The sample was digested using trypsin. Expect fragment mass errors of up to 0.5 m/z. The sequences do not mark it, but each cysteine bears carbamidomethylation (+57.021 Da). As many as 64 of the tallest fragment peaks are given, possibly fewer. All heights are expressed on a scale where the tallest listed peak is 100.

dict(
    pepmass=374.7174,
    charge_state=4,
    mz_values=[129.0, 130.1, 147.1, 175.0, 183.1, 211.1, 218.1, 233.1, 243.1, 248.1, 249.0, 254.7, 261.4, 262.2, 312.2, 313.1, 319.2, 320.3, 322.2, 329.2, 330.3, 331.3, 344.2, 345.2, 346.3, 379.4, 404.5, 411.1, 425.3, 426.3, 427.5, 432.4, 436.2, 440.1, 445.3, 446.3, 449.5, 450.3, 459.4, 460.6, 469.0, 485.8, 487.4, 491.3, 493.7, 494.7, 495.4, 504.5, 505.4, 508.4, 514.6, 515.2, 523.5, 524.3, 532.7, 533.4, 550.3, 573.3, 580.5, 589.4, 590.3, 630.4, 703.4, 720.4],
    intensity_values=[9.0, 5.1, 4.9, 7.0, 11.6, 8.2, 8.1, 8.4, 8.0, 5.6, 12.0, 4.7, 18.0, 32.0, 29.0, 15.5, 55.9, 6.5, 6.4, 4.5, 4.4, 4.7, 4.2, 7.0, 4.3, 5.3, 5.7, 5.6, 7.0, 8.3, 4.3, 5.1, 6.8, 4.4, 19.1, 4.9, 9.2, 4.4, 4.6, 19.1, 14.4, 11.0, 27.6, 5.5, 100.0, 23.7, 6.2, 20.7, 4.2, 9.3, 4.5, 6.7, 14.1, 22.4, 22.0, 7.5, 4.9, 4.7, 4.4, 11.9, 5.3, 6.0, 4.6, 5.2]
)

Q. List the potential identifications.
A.
  QHIEVLKESLTAK	confident

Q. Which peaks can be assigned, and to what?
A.
  129.0 y1-H2O
  147.1 y1
  218.1 y2
  249.0 b2-NH3
  319.2 y3
  432.4 y4
  445.3 y8²⁺
  485.8 y9-H2O²⁺
  491.3 b4-NH3
  508.4 b4
  532.7 b9²⁺
  589.4 b10²⁺ or b5-H2O
  720.4 b6

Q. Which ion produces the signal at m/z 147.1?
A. The peak at m/z 147.1 comes from y1, that is, the last residue (K), charge 1+.